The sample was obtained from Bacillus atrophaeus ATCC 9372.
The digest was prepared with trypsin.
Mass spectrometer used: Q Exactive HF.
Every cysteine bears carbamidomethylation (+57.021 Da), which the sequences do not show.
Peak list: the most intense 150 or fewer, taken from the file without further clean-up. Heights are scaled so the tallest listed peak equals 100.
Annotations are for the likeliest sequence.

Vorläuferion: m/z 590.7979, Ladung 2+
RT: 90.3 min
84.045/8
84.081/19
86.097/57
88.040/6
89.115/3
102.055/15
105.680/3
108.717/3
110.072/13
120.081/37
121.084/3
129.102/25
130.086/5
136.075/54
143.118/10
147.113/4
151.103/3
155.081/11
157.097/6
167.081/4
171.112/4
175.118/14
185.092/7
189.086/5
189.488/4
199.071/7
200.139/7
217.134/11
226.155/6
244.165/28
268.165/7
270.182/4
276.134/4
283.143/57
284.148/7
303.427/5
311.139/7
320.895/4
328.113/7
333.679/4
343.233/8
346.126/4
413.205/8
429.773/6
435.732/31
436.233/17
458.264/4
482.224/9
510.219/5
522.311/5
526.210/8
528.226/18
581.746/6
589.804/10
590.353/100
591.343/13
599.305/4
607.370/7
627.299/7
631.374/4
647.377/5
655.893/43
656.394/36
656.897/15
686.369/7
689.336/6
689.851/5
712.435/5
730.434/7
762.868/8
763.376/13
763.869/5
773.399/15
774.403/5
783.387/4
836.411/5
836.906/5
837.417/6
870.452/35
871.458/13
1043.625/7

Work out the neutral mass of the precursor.
First m/z − 1.00728, then × 2: 1179.581 Da.

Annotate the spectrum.
84.081 is immonium K-NH3, 86.097 is immonium L/I, 88.040 is immonium D, 120.081 is immonium F, 121.084 is immonium F 13C, 129.102 is y1-H2O, 130.086 is y1-NH3, 136.075 is immonium Y, 147.113 is y1, 157.097 is internal-PS-CO, 167.081 is internal-PS-H2O, 185.092 is internal-PS, 226.155 is y2-H2O, 244.165 is y2, 283.143 is a2, 284.148 is a2 13C, 311.139 is b2, 343.233 is y3, 413.205 is internal-PSID, 435.732 is y8++, 436.233 is y8++ 13C, 458.264 is y4, 528.226 is internal-PSIDD, 627.299 is internal-PSIDDV, 686.369 is y6, 773.399 is y7, 774.403 is y7 13C, 870.452 is y8, 871.458 is y8 13C

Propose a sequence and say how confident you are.
YFPSIDDVPK
Probability correct: 99%
Probably mixed in: ESELPGIGQKVEILTR/3 at m/z 590.33, with 175.118 is y1, 346.126 is b3, 631.374 is y5, 783.387 is b8, 1043.625 is y9